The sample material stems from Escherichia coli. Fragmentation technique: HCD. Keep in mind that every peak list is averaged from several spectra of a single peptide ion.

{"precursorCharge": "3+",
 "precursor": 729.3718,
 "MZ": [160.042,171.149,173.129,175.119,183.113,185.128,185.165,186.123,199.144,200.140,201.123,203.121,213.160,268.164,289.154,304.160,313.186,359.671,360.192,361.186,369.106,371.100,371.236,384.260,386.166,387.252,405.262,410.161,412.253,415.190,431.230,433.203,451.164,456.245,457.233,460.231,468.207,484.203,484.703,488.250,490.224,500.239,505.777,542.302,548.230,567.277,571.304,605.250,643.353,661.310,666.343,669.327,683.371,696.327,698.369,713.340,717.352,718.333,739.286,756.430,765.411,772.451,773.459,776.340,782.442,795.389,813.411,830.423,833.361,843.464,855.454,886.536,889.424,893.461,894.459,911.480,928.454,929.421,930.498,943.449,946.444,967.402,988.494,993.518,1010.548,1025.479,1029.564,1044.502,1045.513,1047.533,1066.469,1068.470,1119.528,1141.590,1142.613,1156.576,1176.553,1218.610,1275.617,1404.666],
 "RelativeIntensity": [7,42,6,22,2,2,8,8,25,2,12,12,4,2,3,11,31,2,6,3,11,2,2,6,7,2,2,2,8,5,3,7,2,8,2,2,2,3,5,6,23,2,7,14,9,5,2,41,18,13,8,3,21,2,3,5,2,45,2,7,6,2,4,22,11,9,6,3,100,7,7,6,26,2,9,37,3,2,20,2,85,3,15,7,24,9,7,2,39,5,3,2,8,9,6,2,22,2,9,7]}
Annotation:
ion	m/z
y1	175.12
y2	304.16
y3	433.20
y4	605.25
y5	718.33
y5 2+	359.67
y6	833.36
y7	946.44
y8	1045.51
y9	1176.55
y10	1275.62
y11	1404.67
b2	199.14
b3	313.19
b4	412.25
b7	683.37
b8	782.44
b9	911.48
b10	1010.55
b11	1141.59
y3-H2O	415.19
y7-NH3	929.42
b6-NH3	567.28
b7-NH3	666.34
b8-NH3	765.41
b9-NH3	894.46
b10-NH3	993.52
a2	171.15
a4	384.26
internal VL-CO	185.17
internal VL	213.16
internal NVGD	386.17
Match: VVNVGDVVEVMVLDID(+57.02)EER
ID confidence: 55%
Lower-ranked matches: VVNVGDVVEVMVLDIDE(+57.02)ER (30%); VVNVGDVVEVMVLDIDEE(+57.02)R (10%)
Protein: Small ribosomal subunit protein bS1 (rpsA, P0AG67)
Location: 321-339